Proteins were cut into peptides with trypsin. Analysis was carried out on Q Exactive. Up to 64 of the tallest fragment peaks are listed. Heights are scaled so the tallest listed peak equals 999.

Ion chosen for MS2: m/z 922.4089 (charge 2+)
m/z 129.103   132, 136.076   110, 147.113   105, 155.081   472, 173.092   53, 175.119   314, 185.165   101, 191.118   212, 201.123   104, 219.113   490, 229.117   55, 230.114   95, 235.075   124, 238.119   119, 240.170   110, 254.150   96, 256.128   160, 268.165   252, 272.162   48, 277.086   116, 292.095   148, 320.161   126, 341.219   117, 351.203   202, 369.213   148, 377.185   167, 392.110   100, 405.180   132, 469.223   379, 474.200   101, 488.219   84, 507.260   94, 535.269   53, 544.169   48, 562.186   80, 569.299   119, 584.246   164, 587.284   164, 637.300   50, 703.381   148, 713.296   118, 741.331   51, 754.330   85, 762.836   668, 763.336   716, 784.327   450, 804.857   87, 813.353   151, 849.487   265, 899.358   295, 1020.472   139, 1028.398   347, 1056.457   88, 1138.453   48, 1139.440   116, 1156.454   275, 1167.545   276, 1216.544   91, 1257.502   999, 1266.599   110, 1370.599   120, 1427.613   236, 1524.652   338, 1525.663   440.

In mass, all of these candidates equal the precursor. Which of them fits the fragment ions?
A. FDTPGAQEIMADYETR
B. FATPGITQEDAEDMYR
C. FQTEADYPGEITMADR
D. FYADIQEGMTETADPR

FATPGITQEDAEDMYR, choice B. b and y ions matched: 2 for A, 16 for B, 3 for C and 1 for D.

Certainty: near certain
Peak identities: y10 1257.502, y13++ isotope 763.336, y13++ 762.836, b2 219.113, internal-PG 155.081, y6 784.327, y13 isotope 1525.663, y3 469.223, y8 1028.398, y13 1524.652, y1 175.119, y7 899.358, y9 1156.454, internal-PGI 268.165, y12 1427.613, a2 191.118, y4 584.246, internal-TPG 256.128, y14++ 813.353, internal-TPGI 369.213, b3 320.161, y11 1370.599, internal-TPG-H2O 238.119, b6-H2O 569.299, y5 713.296, y9-NH3 1139.440, imm(Y) 136.076, internal-GIT-H2O 254.150, internal-TQ 230.114, y14-NH3++ 804.857, y13-NH3++ 754.330, internal-AT 173.092, y9-H2O 1138.453, internal-GIT 272.162